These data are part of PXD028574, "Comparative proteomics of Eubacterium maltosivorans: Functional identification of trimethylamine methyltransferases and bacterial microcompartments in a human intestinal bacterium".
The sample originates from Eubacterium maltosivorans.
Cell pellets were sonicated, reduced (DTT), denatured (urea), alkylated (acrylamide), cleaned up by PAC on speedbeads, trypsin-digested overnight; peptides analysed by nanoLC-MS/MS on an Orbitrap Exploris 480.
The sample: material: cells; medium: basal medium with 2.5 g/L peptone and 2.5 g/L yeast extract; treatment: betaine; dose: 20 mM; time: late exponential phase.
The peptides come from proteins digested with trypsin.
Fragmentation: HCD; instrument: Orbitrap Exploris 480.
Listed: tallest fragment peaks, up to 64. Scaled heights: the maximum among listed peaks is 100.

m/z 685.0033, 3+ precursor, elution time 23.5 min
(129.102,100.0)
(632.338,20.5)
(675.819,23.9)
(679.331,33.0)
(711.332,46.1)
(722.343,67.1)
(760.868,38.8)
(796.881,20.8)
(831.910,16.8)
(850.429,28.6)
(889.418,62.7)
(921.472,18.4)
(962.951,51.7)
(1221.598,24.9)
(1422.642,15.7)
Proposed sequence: KFDAAVAEGDQAKAEEAFR (prob. 99%)
PTMs: none
Calculated mass: 2051.9912 Da
Precursor error: -1.5 ppm
Backbone bonds with an ion: 10 of 18
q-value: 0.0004
From protein: Small ribosomal subunit protein bS20 (rpsT, A0A4P9CCE3)
Measured neutral mass: 2051.988 Da
Order not fixed by the main ion series: G9-Q11, A14-R19
Assigned peaks:
632.338 → b6
675.819 → y12++
679.331 → precursor-NH3+++
711.332 → y13++
722.343 → y6
760.868 → y14++
831.910 → y16++
850.429 → y7
889.418 → y17++
921.472 → y8
962.951 → y18++
1221.598 → y11